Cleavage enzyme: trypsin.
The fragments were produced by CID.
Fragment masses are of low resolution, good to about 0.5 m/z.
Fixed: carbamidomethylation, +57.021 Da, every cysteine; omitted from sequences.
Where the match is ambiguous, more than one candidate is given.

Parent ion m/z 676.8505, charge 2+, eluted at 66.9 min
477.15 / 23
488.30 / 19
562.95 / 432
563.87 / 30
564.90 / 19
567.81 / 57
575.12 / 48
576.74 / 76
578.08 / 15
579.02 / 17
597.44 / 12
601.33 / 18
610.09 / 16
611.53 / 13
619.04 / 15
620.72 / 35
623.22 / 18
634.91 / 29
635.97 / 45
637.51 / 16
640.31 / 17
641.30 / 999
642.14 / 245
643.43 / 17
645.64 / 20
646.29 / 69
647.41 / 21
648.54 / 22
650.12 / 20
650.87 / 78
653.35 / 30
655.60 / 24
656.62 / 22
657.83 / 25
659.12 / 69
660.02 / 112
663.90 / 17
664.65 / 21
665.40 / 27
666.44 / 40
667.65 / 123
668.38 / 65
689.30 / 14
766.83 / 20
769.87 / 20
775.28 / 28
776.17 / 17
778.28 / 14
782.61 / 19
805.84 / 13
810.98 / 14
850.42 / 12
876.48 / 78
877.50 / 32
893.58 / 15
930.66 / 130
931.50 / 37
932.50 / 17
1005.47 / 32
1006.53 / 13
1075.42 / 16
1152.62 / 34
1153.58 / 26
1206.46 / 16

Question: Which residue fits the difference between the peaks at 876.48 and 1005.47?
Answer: For a gap of 128.99, the match is glutamate (E), with residue mass 129.04.

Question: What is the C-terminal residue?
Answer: Lysine (K).

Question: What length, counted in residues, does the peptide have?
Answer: A total of 12 residues.

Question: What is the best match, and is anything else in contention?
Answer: {"ISFETEASDLLK": "confident, 99%"}

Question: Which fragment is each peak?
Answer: 477.15 (b4); 575.12 (y5); 576.74 (y10++); 646.29 (y6); 647.41 (y6 isotope); 667.65 (precursor-H2O++); 775.28 (y7); 776.17 (y7 isotope); 876.48 (y8); 877.50 (y8 isotope); 1005.47 (y9); 1006.53 (y9 isotope); 1152.62 (y10); 1153.58 (y10 isotope)

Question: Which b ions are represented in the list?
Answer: b4.

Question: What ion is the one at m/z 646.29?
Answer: What appears at m/z 646.29 is y6, namely the last 6 residues (ASDLLK), charge 1+.

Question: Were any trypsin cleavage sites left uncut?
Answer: No site was missed.